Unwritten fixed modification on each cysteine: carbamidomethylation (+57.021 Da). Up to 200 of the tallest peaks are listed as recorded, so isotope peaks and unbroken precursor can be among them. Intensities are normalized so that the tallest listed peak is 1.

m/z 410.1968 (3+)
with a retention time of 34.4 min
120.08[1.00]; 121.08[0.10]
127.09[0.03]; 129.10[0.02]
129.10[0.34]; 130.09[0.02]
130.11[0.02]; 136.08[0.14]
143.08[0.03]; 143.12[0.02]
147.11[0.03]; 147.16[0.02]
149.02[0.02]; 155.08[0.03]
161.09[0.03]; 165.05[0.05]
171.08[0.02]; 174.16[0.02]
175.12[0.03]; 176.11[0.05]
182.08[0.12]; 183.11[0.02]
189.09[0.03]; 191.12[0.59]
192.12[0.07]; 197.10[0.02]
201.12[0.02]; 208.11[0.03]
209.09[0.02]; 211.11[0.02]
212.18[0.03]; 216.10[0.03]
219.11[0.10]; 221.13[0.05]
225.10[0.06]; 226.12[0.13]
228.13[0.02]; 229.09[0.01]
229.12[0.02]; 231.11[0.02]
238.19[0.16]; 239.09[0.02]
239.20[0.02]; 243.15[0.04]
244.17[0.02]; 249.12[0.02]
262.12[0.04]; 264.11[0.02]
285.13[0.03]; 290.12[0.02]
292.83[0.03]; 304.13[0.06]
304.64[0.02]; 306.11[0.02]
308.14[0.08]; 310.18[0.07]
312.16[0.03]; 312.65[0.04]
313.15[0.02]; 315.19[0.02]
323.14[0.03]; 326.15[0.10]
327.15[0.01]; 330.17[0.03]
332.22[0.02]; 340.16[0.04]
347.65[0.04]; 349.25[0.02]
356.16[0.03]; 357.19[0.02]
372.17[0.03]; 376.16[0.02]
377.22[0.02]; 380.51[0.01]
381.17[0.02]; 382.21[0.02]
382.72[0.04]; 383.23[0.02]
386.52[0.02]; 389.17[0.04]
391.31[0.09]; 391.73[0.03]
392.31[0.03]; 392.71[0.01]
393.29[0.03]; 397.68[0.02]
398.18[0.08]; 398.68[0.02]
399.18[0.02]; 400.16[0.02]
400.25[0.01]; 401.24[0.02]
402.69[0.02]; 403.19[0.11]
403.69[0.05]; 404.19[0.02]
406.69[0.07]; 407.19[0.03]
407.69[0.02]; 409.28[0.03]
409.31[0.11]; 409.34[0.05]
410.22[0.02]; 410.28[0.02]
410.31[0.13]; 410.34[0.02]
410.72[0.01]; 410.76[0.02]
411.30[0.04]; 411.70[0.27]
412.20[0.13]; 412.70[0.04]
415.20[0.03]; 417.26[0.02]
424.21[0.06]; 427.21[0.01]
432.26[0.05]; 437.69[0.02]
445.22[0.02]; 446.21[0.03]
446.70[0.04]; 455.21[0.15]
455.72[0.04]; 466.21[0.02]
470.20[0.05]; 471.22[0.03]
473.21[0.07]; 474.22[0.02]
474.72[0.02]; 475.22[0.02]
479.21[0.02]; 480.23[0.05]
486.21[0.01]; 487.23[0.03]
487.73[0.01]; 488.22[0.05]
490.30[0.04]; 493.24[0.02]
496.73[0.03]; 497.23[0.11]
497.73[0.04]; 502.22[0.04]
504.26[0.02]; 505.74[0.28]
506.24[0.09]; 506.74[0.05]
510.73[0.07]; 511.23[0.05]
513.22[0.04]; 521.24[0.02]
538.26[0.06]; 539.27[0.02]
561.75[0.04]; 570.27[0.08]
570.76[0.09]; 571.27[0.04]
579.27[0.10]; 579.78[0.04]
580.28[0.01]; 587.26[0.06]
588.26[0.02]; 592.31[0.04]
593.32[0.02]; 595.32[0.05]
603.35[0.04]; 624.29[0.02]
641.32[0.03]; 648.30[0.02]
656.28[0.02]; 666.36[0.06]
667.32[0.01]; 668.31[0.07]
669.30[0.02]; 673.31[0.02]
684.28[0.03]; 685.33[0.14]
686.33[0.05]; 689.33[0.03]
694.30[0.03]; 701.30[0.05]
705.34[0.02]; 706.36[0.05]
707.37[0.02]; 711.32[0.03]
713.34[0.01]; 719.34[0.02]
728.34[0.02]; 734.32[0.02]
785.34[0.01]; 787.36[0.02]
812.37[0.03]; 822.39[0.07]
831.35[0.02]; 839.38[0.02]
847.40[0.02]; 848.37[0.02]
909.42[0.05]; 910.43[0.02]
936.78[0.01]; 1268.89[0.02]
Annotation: 182.08: y1 +Y, 310.18: y2 +K, 538.26: y4 +NN, 685.33: y5 +F, 822.39: y6 +H, 909.42: y7 +S, 455.21: y7^2+, 505.74: y8^2+ +T, 579.27: y9^2+ +F, 386.52: y9^3+, 219.11: b2 +AF, 403.19: b7^2+, 521.24: y4-NH3, 668.31: y5-NH3, 446.21: y7-H2O^2+, 446.70: y7-NH3^2+, 496.73: y8-H2O^2+, 497.23: y8-NH3^2+, 570.27: y9-H2O^2+, 570.76: y9-NH3^2+, 673.31: b6-H2O, 787.36: b7-H2O, 191.12: a2, 161.09: internal-TS-CO, 171.08: internal-TS-H2O, 189.09: internal-TS, 197.10: internal-SH-CO, 221.13: internal-FT-CO, 225.10: internal-SH, 229.09: internal-NN, 231.11: internal-FT-H2O, 243.15: internal-NK, 249.12: internal-FT, 262.12: internal-FN, 285.13: internal-HF, 308.14: internal-TSH-H2O, 326.15: internal-TSH, 357.19: internal-NNK, 372.17: internal-SHF, 376.16: internal-FNN, 399.18: internal-HFN, 473.21: internal-FTSH, 486.21: internal-SHFN, 504.26: internal-FNNK, 513.22: internal-HFNN, 120.08: imm(F), 136.08: imm(Y), 121.08: imm(F) 13C, 192.12: a2 13C, 327.15: internal-TSH 13C, 403.69: b7^2+ 13C, 455.72: y7^2+ 13C, 474.22: internal-FTSH 13C, 506.24: y8^2+ 13C, 506.74: y8^2+ 13C2, 539.27: y4 13C, 571.27: y9-NH3^2+ 13C, 579.78: y9^2+ 13C, 580.28: y9^2+ 13C2, 669.30: y5-NH3 13C, 686.33: y5 13C, 910.43: y7 13C
Call: AFTSHFNNKY
Conf.: 0.99
Modified residues: none
Chemical formula: C57H77N15O16
Theoretical neutral mass: 1227.5673 Da
Matched intensity: 50%
Bonds covered: 9 of 9
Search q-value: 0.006
Observed mass: 1227.569 Da

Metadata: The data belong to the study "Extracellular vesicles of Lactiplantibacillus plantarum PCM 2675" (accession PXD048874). Sample conditions: organism: Lactiplantibacillus plantarum; strain: PCM 2675; material: extracellular vesicles; medium: MRS agar. Enzyme: trypsin. Which instrument? Q Exactive HF.